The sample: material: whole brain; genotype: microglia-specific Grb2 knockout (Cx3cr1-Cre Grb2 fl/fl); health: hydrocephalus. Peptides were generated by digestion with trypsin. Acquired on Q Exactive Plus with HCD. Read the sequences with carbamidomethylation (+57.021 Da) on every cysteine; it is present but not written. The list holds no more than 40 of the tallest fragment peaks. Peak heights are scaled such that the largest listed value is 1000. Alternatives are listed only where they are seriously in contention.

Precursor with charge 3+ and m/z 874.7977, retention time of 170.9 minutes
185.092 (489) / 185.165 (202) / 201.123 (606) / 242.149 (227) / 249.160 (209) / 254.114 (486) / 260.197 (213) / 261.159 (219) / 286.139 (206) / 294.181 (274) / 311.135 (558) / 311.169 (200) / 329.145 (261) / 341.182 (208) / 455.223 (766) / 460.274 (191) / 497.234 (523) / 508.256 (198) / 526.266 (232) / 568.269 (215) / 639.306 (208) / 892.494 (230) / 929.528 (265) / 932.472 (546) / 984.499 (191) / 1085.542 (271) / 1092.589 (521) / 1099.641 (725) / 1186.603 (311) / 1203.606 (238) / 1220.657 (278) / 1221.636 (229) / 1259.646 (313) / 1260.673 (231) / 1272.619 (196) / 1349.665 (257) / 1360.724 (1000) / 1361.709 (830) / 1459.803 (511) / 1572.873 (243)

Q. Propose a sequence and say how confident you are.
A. [Acetyl]-AASGPAAAAPSGVLVTCGLEQVLEALK
How sure: near certain, 99%
Alternative assignments: none found

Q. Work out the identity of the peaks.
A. b2 (185.092), internal-VT (201.123), b3-18 (254.114), y2 (260.197), b4-18 (311.135), internal-PAAA (311.169), b4 (329.145), internal-PSGV (341.182), y4 (460.274), b6 (497.234), b7 (568.269), b8 (639.306), y8 (929.528), y10 (1099.641), y11 (1259.646), y12 (1360.724), y13 (1459.803), y14 (1572.873)

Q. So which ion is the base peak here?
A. Peak at m/z 1360.724, assigned y12: the last 12 residues (TCGLEQVLEALK), charge 1+.

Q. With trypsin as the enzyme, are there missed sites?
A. None present.

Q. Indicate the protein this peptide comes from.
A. Transport and Golgi organization protein 6 homolog (Tango6, Q8C3S2), residues 2 to 28.

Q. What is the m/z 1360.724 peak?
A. Ion: y12. m/z: 1360.724. Corresponds to the last 12 residues (TCGLEQVLEALK), charge 1+.